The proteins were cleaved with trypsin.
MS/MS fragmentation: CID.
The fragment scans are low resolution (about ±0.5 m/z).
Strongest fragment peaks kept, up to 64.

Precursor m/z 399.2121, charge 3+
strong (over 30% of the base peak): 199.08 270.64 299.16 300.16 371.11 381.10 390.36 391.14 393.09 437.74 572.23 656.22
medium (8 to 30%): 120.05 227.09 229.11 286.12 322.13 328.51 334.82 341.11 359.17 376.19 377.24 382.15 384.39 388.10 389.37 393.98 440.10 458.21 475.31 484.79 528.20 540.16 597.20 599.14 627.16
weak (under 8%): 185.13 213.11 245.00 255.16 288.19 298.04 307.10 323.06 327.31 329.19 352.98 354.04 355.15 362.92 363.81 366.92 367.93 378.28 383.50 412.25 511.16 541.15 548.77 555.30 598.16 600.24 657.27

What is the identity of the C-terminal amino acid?
Residue: arginine (R).

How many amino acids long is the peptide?
10 amino acid residues.

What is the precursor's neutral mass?
The expression (m/z − 1.00728) × 3 evaluates to 1194.614 Da.

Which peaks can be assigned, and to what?
m/z 322.13: y2+ +FR
m/z 393.09: y3+ +A
m/z 540.16: y4+ +F
m/z 270.64: y4++
m/z 597.20: y5+ +G
m/z 299.16: y5++
m/z 334.82: y6++ +A
m/z 528.20: b4+
m/z 599.14: b5+ +A
m/z 656.22: b6+ +G
m/z 328.51: b6++
m/z 437.74: b8++ +FA
m/z 381.10: b3-H2O+
m/z 371.11: a3+
m/z 120.05: immonium F
m/z 393.98: y3+ isotope
m/z 541.15: y4+ isotope
m/z 598.16: y5+ isotope
m/z 600.24: b5+ isotope
m/z 657.27: b6+ isotope

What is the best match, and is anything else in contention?
RLEEAGFAFR
Match confidence: 99%

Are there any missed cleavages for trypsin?
1 (after R1).

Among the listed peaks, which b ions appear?
b4, b5, b6 and b8.